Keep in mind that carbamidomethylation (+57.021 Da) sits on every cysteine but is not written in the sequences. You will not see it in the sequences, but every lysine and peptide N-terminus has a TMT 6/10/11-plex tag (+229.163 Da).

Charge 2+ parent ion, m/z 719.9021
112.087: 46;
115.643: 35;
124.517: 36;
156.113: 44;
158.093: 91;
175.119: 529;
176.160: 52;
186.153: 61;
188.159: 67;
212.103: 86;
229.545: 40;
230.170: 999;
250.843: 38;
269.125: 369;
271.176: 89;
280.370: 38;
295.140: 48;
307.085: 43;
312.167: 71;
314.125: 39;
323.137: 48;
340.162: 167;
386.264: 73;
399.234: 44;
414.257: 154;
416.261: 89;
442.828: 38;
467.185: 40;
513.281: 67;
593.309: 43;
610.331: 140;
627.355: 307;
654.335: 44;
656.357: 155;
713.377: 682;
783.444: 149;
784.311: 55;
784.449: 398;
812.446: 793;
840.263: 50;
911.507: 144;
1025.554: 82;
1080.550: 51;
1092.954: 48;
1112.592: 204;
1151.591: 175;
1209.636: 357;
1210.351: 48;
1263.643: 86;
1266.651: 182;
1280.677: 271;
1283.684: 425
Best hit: PSNGAGVPNGALR
Confidence in the match: near certain
Modifications: only the fixed ones; Chemical formula: C58[13C]4H104N19[15N]O19; Monoisotopic mass: 1437.7891 Da; Matched intensity: 72%; Residues the ladder does not order: G4-A5, P8-N9
Explained peaks: R-NH3 immonium = 112.087, y1-NH3 = 158.093, y1 = 175.119, PN internal = 212.103, cleaved tag = 230.170, PNG internal = 269.125, y2-NH3 = 271.176, PNGA internal = 340.162, a2 = 386.264, y4-NH3 = 399.234, b2 = 414.257, y4 = 416.261, y11^2 = 513.281, y6-NH3 = 610.331, y6 = 627.355, b5 = 656.357, b6 = 713.377, y8 = 783.444, a7 = 784.449, b7 = 812.446, y10 = 911.507, y11 = 1025.554, b10 = 1080.550, y12 = 1112.592, b11 = 1151.591

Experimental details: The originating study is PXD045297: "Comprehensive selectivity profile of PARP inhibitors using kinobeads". The analysed material came from Homo sapiens. Kinobeads competition pull-down with PARP inhibitors (olaparib, talazoparib, niraparib) in a lysate mix of human cell lines and placenta, in a 9-point dose-response with TMT quantification. The aim is to find kinase off-targets of each inhibitor. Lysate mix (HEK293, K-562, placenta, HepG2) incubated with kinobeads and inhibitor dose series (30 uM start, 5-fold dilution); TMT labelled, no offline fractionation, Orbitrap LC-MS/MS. Conditions of this sample: material: lysate mix of HEK293, K-562, HepG2 cells and placenta; method: kinobeads pull-down, TMT labelled. Digestion was done with trypsin.